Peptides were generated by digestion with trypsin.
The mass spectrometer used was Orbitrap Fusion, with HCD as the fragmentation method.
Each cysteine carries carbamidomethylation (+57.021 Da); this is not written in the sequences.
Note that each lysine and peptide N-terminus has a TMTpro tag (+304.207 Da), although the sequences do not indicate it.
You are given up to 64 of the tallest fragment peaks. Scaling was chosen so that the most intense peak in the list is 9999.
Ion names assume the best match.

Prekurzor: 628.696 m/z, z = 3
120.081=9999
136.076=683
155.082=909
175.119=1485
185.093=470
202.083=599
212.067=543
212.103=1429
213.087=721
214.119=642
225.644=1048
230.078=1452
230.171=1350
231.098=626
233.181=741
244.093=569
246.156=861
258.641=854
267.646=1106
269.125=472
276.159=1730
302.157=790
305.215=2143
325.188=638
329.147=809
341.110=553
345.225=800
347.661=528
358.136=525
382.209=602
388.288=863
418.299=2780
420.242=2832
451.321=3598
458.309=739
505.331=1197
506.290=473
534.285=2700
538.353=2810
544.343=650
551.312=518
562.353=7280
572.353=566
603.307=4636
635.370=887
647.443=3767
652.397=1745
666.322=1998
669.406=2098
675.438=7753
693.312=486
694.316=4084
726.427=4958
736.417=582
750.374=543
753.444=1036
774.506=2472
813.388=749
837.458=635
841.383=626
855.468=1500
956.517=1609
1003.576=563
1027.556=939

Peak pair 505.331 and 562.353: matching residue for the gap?
Measured gap 57.022 versus residue mass 57.021: a match to glycine (G).

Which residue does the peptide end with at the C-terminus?
That is lysine (K).

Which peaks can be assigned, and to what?
305.215 -> intact tag | 329.147 -> int VND | 358.136 -> int NDQ | 418.299 -> b1 | 451.321 -> y1 | 505.331 -> b2 | 538.353 -> y2 | 544.343 -> b3-H2O | 562.353 -> b3 | 635.370 -> y3-NH3 | 647.443 -> a4 | 652.397 -> y3 | 675.438 -> b4 | 736.417 -> y4-NH3 | 753.444 -> y4 | 774.506 -> b5 | 1003.576 -> b7

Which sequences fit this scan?
LSGIVNDQTNSK - 99%

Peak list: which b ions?
b1, b2, b3, b4, b5 and b7.

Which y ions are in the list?
y1, y2, y3 and y4.

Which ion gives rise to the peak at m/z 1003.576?
m/z 1003.576 is b7: the first 7 residues (LSGIVND), charge 1+.